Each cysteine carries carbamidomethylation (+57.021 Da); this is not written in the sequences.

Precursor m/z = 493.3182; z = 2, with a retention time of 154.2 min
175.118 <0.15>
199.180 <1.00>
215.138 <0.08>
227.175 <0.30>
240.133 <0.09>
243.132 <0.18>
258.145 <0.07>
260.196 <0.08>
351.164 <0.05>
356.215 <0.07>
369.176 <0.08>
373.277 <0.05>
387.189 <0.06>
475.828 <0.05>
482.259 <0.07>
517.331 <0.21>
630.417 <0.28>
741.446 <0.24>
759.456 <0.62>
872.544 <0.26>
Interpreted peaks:
260.20,y2 +LK
373.28,y3 +L
517.33,y5 +GS
630.42,y6 +I
759.46,y7 +E
872.54,y8 +L
227.18,b2 +IL
356.22,b3 +E
741.45,y7-H2O
199.18,a2
215.14,int(LE-CO)
240.13,int(IGS-H2O)
243.13,int(LE)
258.15,int(IGS)
387.19,int(EIGS)
Match: ILEIGSLLK (almost certain)
Modified residues: none; Chemical formula: C46H84N10O13; Calculated monoisotopic mass: 984.6219 Da; Mass error: -0.1 ppm; Matched intensity: 90%; Protein: Mechanosensitive channel MscK (PA5022, Q9HUE7); Species: Pseudomonas aeruginosa; Residues whose order the peaks leave open: G5-S6, L8-K9

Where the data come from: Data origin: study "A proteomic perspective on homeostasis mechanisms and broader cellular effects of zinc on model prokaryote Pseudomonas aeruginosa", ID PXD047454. Taxonomy: Pseudomonas aeruginosa PAO1. Recorded for this sample: material: cells; medium: M9 minimal medium; time: 16 h (mid-log phase). Digested with trypsin. MS/MS acquired on Q Exactive.